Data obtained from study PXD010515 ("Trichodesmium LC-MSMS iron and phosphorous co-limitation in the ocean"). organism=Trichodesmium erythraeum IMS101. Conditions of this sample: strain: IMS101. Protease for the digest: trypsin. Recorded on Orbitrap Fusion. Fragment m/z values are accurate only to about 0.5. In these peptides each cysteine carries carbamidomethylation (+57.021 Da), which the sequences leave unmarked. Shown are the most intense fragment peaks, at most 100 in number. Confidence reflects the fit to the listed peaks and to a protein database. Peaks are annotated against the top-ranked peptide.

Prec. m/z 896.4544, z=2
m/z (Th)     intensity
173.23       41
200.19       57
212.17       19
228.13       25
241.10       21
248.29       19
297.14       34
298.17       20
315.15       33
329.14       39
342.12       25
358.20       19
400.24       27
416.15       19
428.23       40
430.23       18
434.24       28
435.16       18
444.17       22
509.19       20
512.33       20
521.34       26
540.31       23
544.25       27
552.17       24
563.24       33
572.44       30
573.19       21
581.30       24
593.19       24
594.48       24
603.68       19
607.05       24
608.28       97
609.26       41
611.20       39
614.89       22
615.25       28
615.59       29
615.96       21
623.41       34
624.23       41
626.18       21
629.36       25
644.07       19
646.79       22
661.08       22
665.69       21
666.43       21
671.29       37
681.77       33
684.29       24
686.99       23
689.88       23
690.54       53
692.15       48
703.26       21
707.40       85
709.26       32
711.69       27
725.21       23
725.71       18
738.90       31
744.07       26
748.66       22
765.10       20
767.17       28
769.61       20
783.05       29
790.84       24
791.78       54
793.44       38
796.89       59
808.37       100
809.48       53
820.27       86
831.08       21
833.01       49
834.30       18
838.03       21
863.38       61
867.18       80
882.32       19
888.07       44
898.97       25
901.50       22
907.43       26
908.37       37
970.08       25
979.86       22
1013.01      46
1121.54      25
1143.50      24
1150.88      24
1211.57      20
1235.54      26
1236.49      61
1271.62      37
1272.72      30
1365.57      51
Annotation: y2 = 248.29; y4 = 434.24; y5 = 521.34; y6 = 608.28; y7 = 707.40; y8 = 808.37; y9 = 907.43; y11 = 1121.54; y12 = 1235.54; y15 2+ = 796.89; b3 = 315.15; b4 = 428.23; b6 = 671.29; b12 = 1271.62; y4-H2O = 416.15; b3-H2O = 297.14; b5-NH3 = 540.31; a2 = 173.23; a4 = 400.24; y6 iso1 = 609.26; y8 iso1 = 809.48; b12 iso1 = 1272.72
Likeliest peptide: VTNIENN(+0.98)VVTVSSGETK [medium] / VTNIEN(+0.98)NVVTVSSGETK [very low]
Same sequence; the site is what is uncertain.
Protein: NADH:ubiquinone reductase (non-electrogenic) (Tery_2062, Q113M1)
Location: 245-261
Species: Trichodesmium erythraeum